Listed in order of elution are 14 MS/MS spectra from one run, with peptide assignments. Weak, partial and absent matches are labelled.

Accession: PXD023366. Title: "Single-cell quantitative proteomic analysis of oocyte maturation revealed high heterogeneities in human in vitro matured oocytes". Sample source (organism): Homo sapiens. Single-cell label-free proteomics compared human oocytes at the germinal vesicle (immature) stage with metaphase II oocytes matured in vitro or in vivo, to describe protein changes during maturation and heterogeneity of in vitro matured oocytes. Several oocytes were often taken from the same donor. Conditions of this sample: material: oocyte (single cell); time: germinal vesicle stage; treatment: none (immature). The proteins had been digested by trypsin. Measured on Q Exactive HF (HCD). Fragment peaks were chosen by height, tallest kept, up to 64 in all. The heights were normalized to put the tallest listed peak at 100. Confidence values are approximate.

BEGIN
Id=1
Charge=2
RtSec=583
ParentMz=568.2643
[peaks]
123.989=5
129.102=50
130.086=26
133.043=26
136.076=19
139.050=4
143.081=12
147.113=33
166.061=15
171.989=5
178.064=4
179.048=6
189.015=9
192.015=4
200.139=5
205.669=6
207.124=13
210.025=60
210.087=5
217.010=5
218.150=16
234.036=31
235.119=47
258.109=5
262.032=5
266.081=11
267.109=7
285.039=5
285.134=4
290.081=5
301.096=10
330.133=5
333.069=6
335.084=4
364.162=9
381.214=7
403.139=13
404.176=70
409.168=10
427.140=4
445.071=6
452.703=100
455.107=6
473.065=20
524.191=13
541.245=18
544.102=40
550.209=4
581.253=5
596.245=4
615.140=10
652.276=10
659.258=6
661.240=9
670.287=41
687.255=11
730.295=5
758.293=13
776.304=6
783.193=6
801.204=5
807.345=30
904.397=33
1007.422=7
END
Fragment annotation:
179.05 y1
266.08 y2
403.14 y3
550.21 y4
1007.42 y8
133.04 C(cam) immonium
Top candidate: KNETLFHSC[Carbamidomethyl]
Confidence: 0.80
Measured neutral mass: 1134.514 Da

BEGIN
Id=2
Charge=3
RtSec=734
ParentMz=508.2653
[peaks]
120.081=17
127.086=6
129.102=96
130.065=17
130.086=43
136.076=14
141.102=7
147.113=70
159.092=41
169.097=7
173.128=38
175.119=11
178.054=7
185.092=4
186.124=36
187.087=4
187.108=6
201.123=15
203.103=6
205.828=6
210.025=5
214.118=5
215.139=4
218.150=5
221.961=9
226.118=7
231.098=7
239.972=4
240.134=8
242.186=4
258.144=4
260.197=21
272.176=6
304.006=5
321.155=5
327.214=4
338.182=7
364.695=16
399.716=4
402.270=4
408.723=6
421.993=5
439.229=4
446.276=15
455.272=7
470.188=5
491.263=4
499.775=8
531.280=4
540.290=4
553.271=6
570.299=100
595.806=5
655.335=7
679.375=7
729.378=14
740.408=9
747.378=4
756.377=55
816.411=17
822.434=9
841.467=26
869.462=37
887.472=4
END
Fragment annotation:
147.11 y1
218.15 y2
402.27 y4
822.43 y7
540.29 y9^2+
655.34 y11^2+
214.12 b2
129.10 y1-18
130.09 y1-17
201.12 y2-17
531.28 y9-18^2+
595.81 y10-18^2+
186.12 a2
136.08 Y immonium
Top candidate: NVTEEKYQEALAK
Confidence: 0.99
Taxon: Homo sapiens
Measured neutral mass: 1521.774 Da

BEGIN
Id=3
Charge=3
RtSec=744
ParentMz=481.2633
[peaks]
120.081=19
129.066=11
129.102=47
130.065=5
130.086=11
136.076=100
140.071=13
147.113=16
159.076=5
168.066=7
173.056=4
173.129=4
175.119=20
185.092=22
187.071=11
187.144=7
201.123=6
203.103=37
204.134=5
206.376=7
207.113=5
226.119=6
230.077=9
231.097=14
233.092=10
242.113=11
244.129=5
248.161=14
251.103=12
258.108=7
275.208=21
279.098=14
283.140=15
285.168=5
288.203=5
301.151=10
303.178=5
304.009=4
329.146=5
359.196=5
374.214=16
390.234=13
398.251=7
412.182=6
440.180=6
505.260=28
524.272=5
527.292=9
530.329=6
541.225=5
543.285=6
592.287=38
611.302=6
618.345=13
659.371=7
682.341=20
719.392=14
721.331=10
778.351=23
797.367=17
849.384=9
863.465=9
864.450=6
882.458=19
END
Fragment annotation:
175.12 y1
288.20 y2
530.33 y4
659.37 y5
285.17 b2
398.25 b3
527.29 b4
Top candidate: RQLEQQEEILR
Confidence: 0.85
Taxon: Homo sapiens
Measured neutral mass: 1440.768 Da

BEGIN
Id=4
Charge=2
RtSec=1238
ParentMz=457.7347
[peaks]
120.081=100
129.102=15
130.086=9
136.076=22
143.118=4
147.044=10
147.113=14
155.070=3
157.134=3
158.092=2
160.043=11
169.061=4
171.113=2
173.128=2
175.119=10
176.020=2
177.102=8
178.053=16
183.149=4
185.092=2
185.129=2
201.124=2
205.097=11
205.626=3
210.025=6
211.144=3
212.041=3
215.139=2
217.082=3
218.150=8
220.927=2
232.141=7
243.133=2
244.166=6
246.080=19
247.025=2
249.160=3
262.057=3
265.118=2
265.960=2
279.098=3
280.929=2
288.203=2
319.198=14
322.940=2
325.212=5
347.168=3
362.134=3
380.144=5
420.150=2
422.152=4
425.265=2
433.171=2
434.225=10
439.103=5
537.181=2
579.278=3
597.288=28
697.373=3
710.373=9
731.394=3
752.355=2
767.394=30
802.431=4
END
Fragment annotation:
147.11 y1
218.15 y2
319.20 y3
434.23 y4
597.29 y5
710.37 y6
767.39 y7
205.10 b2
129.10 y1-18
130.09 y1-17
201.12 y2-17
579.28 y5-18
177.10 a2
143.12 int GI-28
171.11 int GI
217.08 int DT
279.10 int YD
362.13 int YDT-18
380.14 int YDT
120.08 F immonium
136.08 Y immonium
Top candidate: FGIYDTAK
Confidence: 0.99
Taxon: Homo sapiens
Measured neutral mass: 913.455 Da

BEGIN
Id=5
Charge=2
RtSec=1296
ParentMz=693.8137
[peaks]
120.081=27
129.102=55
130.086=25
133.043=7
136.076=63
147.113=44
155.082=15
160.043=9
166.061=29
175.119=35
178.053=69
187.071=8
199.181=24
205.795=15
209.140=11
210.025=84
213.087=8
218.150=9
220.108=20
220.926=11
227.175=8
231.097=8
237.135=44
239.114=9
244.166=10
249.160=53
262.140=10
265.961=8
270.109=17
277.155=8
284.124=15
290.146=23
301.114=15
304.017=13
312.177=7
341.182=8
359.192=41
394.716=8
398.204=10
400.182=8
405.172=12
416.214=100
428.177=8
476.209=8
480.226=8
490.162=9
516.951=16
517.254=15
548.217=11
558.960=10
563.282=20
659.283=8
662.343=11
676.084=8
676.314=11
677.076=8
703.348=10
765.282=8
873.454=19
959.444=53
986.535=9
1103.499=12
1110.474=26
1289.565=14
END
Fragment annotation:
175.12 y1
517.25 y4
959.44 y8
480.23 y8^2+
1103.50 y10
1289.57 y12
155.08 b2
284.12 b3
428.18 b5
400.18 a5
Top candidate: PGEGSPMVDNPMR
Confidence: 0.80
Measured neutral mass: 1385.613 Da

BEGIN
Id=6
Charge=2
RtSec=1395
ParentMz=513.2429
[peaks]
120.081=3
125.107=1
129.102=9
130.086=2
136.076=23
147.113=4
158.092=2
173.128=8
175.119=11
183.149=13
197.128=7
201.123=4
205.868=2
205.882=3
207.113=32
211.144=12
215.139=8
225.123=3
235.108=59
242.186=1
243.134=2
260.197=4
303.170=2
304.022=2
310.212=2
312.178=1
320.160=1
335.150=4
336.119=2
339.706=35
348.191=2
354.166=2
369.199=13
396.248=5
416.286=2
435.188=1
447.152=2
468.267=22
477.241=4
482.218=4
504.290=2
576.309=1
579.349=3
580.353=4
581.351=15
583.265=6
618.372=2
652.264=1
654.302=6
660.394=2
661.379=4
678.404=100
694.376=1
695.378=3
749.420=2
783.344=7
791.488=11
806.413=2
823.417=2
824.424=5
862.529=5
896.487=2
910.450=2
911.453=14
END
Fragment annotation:
175.12 y1
335.15 y3
482.22 y4
583.27 y5
654.30 y6
783.34 y7
243.13 b2
158.09 y1-17
225.12 b2-18
354.17 b3-18
215.14 a2
120.08 F immonium
Top candidate: ELEATFGCR
Confidence: 0.90
Measured neutral mass: 1024.471 Da

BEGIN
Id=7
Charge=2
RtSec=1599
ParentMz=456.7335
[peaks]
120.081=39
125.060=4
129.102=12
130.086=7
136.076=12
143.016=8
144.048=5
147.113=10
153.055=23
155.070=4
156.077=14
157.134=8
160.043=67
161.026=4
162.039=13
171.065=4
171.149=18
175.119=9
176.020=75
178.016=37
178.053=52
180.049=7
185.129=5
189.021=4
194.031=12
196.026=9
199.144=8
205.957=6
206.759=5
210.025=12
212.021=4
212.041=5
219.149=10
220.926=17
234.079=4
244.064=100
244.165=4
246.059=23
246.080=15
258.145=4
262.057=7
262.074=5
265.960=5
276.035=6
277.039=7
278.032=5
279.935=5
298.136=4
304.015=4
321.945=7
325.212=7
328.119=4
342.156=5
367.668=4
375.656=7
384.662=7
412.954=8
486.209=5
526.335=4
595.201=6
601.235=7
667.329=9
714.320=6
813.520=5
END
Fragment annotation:
156.08 y1
342.16 y2
486.21 y4
601.24 y5
714.32 y6
199.14 b2
171.15 a2
Top candidate: VVIDGSWH
Confidence: 0.80
Measured neutral mass: 911.452 Da

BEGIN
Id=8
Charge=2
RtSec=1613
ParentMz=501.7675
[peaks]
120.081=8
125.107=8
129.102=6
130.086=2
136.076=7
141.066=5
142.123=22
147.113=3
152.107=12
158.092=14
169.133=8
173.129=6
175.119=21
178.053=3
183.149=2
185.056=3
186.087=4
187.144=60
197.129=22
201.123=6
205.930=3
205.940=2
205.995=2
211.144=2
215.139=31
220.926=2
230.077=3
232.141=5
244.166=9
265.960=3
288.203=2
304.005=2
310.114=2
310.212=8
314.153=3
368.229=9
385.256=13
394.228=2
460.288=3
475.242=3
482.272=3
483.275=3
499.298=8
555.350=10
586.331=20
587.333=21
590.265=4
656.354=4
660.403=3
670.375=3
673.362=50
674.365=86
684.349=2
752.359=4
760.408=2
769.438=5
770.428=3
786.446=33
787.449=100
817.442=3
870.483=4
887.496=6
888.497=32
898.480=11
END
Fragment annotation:
147.11 y1
244.17 y2
555.35 y5
670.38 y6
817.44 y7
186.09 b2
129.10 y1-18
130.09 y1-17
158.09 a2
120.08 F immonium
Top candidate: NAFDPTLPK
Confidence: 0.85
Measured neutral mass: 1001.520 Da

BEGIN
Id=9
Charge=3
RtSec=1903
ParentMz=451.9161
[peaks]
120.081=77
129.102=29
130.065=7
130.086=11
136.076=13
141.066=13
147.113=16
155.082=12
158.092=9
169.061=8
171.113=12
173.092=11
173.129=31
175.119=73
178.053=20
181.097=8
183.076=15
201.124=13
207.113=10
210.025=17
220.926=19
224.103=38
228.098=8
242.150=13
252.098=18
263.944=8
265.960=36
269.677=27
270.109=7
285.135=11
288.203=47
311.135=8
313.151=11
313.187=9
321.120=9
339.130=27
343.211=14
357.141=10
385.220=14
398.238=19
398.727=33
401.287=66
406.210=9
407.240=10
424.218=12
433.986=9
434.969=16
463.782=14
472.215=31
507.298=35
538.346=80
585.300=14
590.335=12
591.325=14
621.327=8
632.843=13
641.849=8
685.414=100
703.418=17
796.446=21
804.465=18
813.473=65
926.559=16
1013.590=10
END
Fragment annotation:
175.12 y1
288.20 y2
401.29 y3
538.35 y4
269.68 y4^2+
685.41 y5
343.21 y5^2+
813.47 y6
407.24 y6^2+
926.56 y7
463.78 y7^2+
1013.59 y8
507.30 y8^2+
641.85 y11^2+
183.08 b2
270.11 b3
158.09 y1-17
796.45 y6-17
398.73 y6-17^2+
632.84 y11-18^2+
252.10 b3-18
155.08 a2
173.13 int SL-28
201.12 int SL
242.15 int LQ
285.14 int FH
357.14 int E[Dehydrated]SAS
120.08 F immonium
Top candidate: AE[Dehydrated]SASLQFHILR
Confidence: 0.85
Taxon: Homo sapiens
Measured neutral mass: 1352.726 Da

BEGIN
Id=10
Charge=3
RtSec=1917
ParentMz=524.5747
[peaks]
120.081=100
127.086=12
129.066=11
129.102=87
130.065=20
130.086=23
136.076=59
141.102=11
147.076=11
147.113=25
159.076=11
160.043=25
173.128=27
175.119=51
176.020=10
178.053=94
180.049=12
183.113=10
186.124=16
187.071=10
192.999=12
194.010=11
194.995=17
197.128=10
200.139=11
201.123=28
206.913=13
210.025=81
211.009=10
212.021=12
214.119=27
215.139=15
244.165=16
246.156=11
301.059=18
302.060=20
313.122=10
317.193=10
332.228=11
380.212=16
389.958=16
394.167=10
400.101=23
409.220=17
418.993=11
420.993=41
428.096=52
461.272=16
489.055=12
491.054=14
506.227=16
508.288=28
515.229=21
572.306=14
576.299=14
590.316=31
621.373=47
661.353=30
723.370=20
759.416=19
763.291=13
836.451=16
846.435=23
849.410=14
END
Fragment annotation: none made
Top candidate: not identified
Measured neutral mass: 1570.702 Da

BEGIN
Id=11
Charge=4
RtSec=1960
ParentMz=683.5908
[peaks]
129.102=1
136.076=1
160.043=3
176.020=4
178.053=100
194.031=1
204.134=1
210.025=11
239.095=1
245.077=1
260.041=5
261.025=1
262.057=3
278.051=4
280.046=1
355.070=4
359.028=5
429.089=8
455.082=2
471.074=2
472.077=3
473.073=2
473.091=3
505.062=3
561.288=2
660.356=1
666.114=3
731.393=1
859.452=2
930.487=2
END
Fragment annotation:
204.13 y2
561.29 y5
660.36 y6
731.39 y7
859.45 y9
930.49 y10
129.10 y1-18
136.08 Y immonium
Top candidate: QEVDEQPQHPLHVTYAGAAVDELGK
Confidence: 0.90
Taxon: Homo sapiens
Measured neutral mass: 2730.334 Da

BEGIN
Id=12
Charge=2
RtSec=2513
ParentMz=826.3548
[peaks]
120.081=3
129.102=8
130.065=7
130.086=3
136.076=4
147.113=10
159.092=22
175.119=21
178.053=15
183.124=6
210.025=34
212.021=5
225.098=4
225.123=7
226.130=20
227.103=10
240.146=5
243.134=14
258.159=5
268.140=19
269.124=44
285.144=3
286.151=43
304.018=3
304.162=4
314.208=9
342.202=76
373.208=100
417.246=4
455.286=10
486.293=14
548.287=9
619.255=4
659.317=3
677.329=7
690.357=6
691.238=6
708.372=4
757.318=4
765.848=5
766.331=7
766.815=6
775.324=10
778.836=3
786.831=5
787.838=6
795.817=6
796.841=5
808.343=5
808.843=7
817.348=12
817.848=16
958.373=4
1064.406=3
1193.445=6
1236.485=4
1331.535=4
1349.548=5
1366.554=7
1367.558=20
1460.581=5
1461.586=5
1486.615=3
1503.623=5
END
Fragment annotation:
175.12 y1
304.16 y2
417.25 y3
548.29 y4
677.33 y5
1366.55 y11
286.15 b2
659.32 y5-18
775.32 y6-17
268.14 b2-18
269.12 b2-17
258.16 a2
817.35 prec-18^2+
817.85 prec-18^2+ isotope
Top candidate: ERPPLDVDEMLER and an iron(III) ion in place of three protons (+52.911 Da), position not fixed by the fragments
Confidence: 0.90
Taxon: Homo sapiens
Measured neutral mass: 1650.695 Da

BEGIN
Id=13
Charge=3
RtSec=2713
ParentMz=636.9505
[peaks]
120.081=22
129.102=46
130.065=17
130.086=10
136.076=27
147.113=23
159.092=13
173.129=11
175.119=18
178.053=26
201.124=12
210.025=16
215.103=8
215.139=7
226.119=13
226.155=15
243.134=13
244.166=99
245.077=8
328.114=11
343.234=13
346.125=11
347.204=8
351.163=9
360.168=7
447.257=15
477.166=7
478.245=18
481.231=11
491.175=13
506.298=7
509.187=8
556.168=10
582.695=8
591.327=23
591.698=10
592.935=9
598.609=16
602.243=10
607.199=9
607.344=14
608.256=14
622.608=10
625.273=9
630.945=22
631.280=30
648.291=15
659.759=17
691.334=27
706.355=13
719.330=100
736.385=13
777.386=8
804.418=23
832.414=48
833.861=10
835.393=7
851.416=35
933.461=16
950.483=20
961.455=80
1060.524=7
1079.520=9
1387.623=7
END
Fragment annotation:
175.12 y1
347.20 y3
478.25 y4
591.33 y5
706.36 y6
835.39 y7
598.61 y15^3+
602.24 b10^2+
659.76 b11^2+
226.12 b2-18
630.95 prec-18^3+
631.28 prec-17^3+
120.08 F immonium
Top candidate: DKTLQESSFEDIMATR and a calcium ion in place of two protons (+37.947 Da), position not fixed by the fragments
Confidence: 0.40
Measured neutral mass: 1907.830 Da

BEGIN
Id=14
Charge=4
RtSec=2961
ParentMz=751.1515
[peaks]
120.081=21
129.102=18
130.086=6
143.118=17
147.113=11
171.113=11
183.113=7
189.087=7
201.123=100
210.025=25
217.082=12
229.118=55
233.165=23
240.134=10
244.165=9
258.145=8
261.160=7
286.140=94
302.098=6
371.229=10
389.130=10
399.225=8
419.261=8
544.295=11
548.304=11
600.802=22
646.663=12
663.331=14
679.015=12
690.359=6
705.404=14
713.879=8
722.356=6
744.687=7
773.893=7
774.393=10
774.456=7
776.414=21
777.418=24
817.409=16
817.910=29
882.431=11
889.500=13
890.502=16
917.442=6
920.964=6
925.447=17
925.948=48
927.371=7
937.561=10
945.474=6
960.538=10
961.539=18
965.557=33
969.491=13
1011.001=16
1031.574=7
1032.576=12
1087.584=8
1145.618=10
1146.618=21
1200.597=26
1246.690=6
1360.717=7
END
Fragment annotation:
945.47 y10
1200.60 y13
600.80 y13^2+
920.96 y19^2+
969.49 y20^2+
646.66 y20^3+
679.02 y21^3+
713.88 y29^4+
261.16 b2
965.56 b9
233.17 a2
937.56 a9
120.08 F immonium
Top candidate: FIPRPPSVAPPPMVAEIPSAGTGPGSKGER as its M+2 isotope
Confidence: 0.60
Measured neutral mass: 3000.577 Da (M+2 peak)